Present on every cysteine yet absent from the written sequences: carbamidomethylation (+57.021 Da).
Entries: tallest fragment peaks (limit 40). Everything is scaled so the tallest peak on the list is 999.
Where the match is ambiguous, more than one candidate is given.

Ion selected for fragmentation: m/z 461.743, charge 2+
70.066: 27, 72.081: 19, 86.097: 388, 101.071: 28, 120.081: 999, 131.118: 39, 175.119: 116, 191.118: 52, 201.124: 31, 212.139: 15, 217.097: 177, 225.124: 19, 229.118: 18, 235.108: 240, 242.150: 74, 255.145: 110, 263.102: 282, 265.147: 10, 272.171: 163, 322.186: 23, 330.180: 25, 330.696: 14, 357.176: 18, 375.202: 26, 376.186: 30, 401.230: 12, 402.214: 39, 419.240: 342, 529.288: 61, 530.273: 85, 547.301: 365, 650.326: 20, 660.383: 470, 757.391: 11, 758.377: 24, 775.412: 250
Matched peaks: 175.119: y1, 272.171: y2, 419.240: y3, 547.301: y4, 660.383: y5, 330.696: y5++, 775.412: y6, 263.102: b2, 376.186: b3, 255.145: y2-NH3, 401.230: y3-H2O, 402.214: y3-NH3, 529.288: y4-H2O, 530.273: y4-NH3, 322.186: y5-NH3++, 758.377: y6-NH3, 235.108: a2, 201.124: internal DL-CO, 229.118: internal DL, 242.150: internal LQ, 357.176: internal DLQ, 70.066: imm(P), 86.097: imm(L/I), 101.071: imm(Q), 120.081: imm(F)
Best candidate: FDLQFPR (confidence 0.99)
PTMs: none
Formula: C44H63N11O11
Monoisotopic mass: 921.4709 Da
Intensity explained: 91%
Cleavages seen: 6 of 6
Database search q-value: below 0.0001
Species: Sordaria macrospora
Stretches of unproven order: none

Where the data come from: The sample was taken from Sordaria macrospora. Sample details: strain: R19027 (wild type); genotype: wild type; genome: PRJNA391581; material: mycelium; time: 7 days; medium: BMM liquid medium; method: trypsin digestion, pH 8. Digest: trypsin.